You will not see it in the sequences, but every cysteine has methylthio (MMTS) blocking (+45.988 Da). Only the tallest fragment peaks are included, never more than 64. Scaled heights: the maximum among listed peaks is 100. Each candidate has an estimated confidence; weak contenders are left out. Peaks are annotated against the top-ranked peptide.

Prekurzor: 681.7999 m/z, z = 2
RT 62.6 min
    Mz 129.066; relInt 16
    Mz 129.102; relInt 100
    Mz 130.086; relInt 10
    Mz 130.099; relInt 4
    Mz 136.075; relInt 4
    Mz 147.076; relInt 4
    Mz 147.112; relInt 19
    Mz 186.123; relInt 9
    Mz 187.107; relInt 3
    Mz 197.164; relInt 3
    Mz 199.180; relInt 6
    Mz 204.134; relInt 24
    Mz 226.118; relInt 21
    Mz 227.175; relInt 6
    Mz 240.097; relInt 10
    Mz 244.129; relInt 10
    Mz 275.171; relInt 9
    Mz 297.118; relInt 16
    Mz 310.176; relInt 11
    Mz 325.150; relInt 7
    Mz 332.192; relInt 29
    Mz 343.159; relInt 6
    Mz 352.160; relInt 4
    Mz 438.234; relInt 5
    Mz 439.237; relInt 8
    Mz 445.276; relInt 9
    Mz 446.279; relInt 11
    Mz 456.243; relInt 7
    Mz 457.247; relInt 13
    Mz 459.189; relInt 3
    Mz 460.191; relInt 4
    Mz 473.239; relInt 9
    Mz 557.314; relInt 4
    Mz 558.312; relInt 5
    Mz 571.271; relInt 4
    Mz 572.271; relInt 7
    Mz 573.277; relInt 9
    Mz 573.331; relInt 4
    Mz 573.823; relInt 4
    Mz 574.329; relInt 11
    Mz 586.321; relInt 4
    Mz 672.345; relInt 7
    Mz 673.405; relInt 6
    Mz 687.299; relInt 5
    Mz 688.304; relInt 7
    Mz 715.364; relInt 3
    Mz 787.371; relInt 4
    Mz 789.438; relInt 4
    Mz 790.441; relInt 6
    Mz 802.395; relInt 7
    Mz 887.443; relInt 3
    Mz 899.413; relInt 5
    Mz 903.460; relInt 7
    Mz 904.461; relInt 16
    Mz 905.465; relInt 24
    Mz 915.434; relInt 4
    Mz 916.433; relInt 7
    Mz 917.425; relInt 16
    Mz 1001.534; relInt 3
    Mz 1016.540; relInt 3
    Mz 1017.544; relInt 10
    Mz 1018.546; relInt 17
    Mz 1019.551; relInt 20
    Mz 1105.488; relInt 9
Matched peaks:
129.102 → y(1)-H2O
130.086 → y(1)-NH3
136.075 → immonium Y
147.112 → y(1)
240.097 → b(2)-H2O
297.118 → b(3)-H2O
310.176 → y(2)
473.239 → y(3)
586.321 → y(4)
715.364 → y(5)
802.395 → y(6)
899.413 → y(7)-H2O
917.425 → y(7)
1105.488 → y(9)
Top hit: EQGMN(deam)SELYYK
Confidence: 90%
Other candidates: none
Chemical formula: C59H87N13O22S; Monoisotopic mass: 1361.5809 Da; Precursor mass error: +3.2 ppm; Share of listed intensity explained: 35%; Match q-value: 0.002

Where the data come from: The sample material stems from Marchantia polymorpha. The peptides result from digestion with trypsin. Fragmentation by HCD; spectra measured on Orbitrap Exploris 480.